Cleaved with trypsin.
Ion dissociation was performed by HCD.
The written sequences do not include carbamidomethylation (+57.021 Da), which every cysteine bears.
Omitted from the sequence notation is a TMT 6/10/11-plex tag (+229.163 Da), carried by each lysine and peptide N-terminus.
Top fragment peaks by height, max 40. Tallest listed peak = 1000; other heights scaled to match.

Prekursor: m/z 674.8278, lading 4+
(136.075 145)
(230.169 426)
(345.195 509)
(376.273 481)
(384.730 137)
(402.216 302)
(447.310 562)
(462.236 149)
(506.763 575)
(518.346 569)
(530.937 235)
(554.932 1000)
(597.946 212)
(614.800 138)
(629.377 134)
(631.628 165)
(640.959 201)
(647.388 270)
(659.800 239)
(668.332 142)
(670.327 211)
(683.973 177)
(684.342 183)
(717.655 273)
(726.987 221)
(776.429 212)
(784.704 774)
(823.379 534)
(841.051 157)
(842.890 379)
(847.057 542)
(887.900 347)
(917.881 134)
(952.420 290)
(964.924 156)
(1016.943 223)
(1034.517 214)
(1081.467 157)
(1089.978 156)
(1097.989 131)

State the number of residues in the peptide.
It has 19 residues.

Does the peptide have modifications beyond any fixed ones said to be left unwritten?
No reportable modification.

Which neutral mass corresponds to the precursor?
2695.282 Da, calculated as (m/z − 1.00728) × 4.

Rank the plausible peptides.
* DGPLREDSERYDEEEEAAK (confidence 99%)

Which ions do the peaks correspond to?
136.075 -> imm(Y) | 230.169 -> intact tag | 345.195 -> b1 | 376.273 -> y1 | 384.730 -> b5++ | 402.216 -> b2 | 447.310 -> y2 | 462.236 -> b10+++ | 506.763 -> b7++ | 518.346 -> y3 | 554.932 -> b12+++ | 597.946 -> b13+++ | 614.800 -> b9++ | 629.377 -> y4-H2O | 640.959 -> b14+++ | 647.388 -> y4 | 670.327 -> precursor-H2O++++ | 683.973 -> b15+++ | 684.342 -> b10-NH3++ | 726.987 -> b16+++ | 776.429 -> y5 | 784.704 -> y18+++ | 823.379 -> b12-NH3++ | 842.890 -> y12++ | 887.900 -> b13-NH3++ | 952.420 -> b14-NH3++ | 964.924 -> y14++ | 1016.943 -> b15-NH3++ | 1034.517 -> y7 | 1081.467 -> b16-NH3++ | 1089.978 -> b16++